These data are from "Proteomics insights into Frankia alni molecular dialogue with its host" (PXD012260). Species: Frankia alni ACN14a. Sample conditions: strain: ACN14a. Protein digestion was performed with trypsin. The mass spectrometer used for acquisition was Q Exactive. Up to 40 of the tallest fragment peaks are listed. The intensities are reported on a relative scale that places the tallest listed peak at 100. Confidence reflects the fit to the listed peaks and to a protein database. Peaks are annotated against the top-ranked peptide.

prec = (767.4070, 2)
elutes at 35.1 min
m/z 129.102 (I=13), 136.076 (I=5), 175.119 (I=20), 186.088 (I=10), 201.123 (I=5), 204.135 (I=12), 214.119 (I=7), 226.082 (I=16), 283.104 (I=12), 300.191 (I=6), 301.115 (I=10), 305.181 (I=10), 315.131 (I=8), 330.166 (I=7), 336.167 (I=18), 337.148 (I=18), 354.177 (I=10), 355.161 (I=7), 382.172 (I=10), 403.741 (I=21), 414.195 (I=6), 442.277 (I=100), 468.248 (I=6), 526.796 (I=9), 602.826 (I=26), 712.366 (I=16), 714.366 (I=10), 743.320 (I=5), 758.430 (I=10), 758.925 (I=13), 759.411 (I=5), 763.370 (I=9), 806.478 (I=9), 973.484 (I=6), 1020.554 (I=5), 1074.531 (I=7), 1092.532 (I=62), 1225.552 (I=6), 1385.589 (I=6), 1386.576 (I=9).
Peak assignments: y1 at 175.119 | y4 at 442.277 | y10^2+ at 602.826 | b3 at 330.166 | b9 at 1092.532 | y8-17 at 973.484 | b9-18 at 1074.531 | imm Y at 136.076
First choice: ITDLTYNRDPLGR - 90%
Chemical formula: C66H108N20O22
Share of listed intensity explained: 42%
Measured neutral mass: 1532.799 Da
Residues the ladder does not order: I1-D3, L4-D9, P10-G12
Likely interfering peptide: ENGVVNAEVC[Carbamidomethyl]SQC[Carbamidomethyl]HPFYTGK (3+), giving y2 at 204.135 | b3 at 301.115 | y3 at 305.181 | y4 at 468.248 | y6 at 712.366